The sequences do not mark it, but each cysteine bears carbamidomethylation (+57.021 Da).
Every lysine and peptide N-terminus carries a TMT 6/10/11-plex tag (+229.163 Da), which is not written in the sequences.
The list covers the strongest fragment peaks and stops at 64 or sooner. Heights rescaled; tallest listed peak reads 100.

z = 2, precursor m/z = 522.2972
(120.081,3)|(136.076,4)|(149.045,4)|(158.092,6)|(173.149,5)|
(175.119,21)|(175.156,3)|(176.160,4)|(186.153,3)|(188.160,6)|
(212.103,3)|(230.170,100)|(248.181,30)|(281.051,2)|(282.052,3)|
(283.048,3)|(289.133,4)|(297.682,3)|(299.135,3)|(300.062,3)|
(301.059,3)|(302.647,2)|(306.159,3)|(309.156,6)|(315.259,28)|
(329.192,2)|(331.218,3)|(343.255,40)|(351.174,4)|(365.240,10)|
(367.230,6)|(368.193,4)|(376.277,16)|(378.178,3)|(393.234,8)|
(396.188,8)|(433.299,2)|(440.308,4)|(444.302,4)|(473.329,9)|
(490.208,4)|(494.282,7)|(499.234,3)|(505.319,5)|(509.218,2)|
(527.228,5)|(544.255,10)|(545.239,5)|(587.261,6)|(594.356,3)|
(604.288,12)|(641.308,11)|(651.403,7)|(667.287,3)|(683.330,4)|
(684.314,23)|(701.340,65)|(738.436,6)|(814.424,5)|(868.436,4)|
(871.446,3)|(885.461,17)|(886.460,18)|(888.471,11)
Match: LPPNSMR
Confidence in the match: high
PTMs: only the fixed ones | Chemical formula: C42[13C]4H79N12[15N]O12S | Mass error: +0.2 ppm
Ion assignments:
158.09: y1-NH3
175.12: y1
230.17: intact tag
289.13: y2-NH3
299.14: int. PNS
302.65: y5(2+)
306.16: y2
309.16: int. PPN
315.26: a1
343.26: b1
351.17: y6(2+)
396.19: int. PPNS
440.31: b2
490.21: y4-NH3
527.23: int. PPNSM
587.26: y5-NH3
604.29: y5
651.40: b4
683.33: y6-H2O
684.31: y6-NH3
701.34: y6
738.44: b5

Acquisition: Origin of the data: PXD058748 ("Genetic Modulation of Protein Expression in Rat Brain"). Taxonomy: Rattus norvegicus. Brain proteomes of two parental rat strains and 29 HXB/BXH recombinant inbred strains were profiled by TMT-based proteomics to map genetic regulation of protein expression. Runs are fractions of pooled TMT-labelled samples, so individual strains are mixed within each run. Sample conditions: material: whole brain. Enzyme used for proteolysis: trypsin. The mass spectrometer used was Orbitrap Fusion, with HCD as the fragmentation method.